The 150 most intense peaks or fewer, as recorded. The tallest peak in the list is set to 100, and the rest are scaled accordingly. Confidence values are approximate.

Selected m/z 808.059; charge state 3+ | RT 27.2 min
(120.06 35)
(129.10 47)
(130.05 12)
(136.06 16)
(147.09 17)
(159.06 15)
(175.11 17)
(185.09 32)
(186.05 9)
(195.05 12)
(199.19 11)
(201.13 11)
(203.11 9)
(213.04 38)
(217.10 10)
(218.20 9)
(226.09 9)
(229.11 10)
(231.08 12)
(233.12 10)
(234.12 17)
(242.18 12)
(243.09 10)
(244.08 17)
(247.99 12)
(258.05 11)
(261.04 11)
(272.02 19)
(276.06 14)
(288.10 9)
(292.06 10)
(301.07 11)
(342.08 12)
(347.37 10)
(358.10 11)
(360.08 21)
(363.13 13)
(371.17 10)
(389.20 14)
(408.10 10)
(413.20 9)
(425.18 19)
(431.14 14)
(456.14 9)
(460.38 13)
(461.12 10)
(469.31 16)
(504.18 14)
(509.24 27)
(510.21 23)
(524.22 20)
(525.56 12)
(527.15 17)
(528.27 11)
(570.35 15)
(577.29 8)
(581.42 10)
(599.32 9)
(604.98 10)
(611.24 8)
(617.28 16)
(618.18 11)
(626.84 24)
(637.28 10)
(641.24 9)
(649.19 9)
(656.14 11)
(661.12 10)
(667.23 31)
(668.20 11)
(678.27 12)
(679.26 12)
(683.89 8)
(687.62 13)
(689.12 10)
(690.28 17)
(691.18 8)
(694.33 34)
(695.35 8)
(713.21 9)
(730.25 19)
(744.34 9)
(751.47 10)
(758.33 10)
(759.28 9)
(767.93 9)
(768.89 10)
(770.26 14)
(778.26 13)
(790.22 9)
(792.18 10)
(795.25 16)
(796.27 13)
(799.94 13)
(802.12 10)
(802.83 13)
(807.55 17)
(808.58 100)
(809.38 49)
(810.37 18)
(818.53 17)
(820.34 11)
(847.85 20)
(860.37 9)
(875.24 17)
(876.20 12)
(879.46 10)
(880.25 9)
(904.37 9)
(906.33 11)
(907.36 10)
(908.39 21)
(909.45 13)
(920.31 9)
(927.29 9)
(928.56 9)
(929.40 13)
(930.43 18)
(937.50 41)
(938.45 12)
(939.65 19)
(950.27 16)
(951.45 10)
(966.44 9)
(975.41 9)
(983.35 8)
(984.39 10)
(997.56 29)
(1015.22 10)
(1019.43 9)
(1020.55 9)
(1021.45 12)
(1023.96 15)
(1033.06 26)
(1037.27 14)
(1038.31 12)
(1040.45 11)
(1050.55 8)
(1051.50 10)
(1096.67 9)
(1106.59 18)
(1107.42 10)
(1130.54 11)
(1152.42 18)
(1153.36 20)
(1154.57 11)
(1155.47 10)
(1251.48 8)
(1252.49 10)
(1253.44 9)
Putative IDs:
* ETENAELKNQIDELQYDLEK: 99%
Modifications: none | Chemical formula: C103H164N26O41 | Calculated mass: 2421.1547 Da | Share of listed intensity explained: 19% | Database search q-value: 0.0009 | From protein: E3 ubiquitin-protein ligase Bre1 (Bre1, Q9VRP9) | Location: 266-285 | Order not shown by the fragments: E1-T2, N4-A5, K8-I11
Assignments: 147.09 y1 +K, 276.06 y2 +E, 389.20 y3 +L, 504.18 y4 +D, 667.23 y5 +Y, 795.25 y6 +Q, 908.39 y7 +L, 1037.27 y8 +E, 1152.42 y9 +D, 818.53 y13^2+, 875.24 y14^2+ +L, 939.65 y15^2+ +E, 1096.67 y18^2+ +ENA, 231.08 b2 +ET, 360.08 b3 +E, 129.10 y1-H2O, 342.08 b3-H2O, 456.14 b4-H2O, 656.14 b6-H2O, 770.26 b7-NH3, 203.11 a2, 136.06 imm. Y, 668.20 y5 isotope, 909.45 y7 isotope, 1038.31 y8 isotope

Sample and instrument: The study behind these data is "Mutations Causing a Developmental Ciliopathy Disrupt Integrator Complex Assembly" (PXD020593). Organisms in this study: Drosophila melanogaster and Homo sapiens. The study identifies INTS13 germline variants in families with an oral-facial-digital ciliopathy and tests how they affect Integrator complex assembly. These runs are affinity pull-downs from nuclear extracts of S2 cells expressing tagged wild-type INTS13, the two patient-derived INTS13 variants, or INTS15, compared with control pull-downs, to identify co-purifying Integrator subunits. Conditions of this sample: strain: S2. Digestion: trypsin. Mass spectrometer: Orbitrap Fusion. MS2 resolution: low (0.5 m/z tolerance).